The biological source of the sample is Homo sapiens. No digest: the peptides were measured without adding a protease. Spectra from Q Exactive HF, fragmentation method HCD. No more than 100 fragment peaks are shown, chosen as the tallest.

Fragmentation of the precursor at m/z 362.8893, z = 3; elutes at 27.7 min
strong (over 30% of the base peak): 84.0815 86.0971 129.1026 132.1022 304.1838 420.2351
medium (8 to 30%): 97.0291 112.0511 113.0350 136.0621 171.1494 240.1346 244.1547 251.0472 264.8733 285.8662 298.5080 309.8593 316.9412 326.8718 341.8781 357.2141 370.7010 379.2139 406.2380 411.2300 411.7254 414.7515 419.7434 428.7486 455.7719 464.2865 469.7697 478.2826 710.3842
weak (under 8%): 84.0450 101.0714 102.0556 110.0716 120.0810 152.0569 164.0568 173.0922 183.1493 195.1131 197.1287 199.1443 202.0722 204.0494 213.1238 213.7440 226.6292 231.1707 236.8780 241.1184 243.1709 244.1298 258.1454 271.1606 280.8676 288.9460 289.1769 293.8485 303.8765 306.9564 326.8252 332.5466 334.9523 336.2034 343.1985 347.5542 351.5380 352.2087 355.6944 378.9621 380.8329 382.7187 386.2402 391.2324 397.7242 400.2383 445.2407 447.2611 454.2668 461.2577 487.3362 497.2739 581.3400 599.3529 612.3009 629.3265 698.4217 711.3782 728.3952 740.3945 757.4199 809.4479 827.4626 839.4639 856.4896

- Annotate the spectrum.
  84.0450 (imm. E-H2O), 84.0815 (imm. K-NH3), 86.0971 (imm. L/I), 101.0714 (imm. Q), 102.0556 (imm. E), 132.1022 (y1), 231.1707 (y2), 240.1346 (b2-H2O), 241.1184 (b2-NH3), 258.1454 (b2), 343.1985 (int(DKV)), 357.2141 (prec-NH3(3+)), 370.7010 (b6-NH3(2+)), 379.2139 (b6(2+)), 386.2402 (b3), 419.7434 (b7-H2O(2+)), 420.2351 (b7-NH3(2+)), 428.7486 (b7(2+)), 469.7697 (b8-NH3(2+)), 478.2826 (b8(2+)), 497.2739 (b4-NH3), 612.3009 (b5-NH3), 629.3265 (b5), 740.3945 (b6-NH3), 757.4199 (b6), 839.4639 (b7-NH3), 856.4896 (b7)

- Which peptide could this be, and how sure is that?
  KEKQDKVVL (confidence 99%)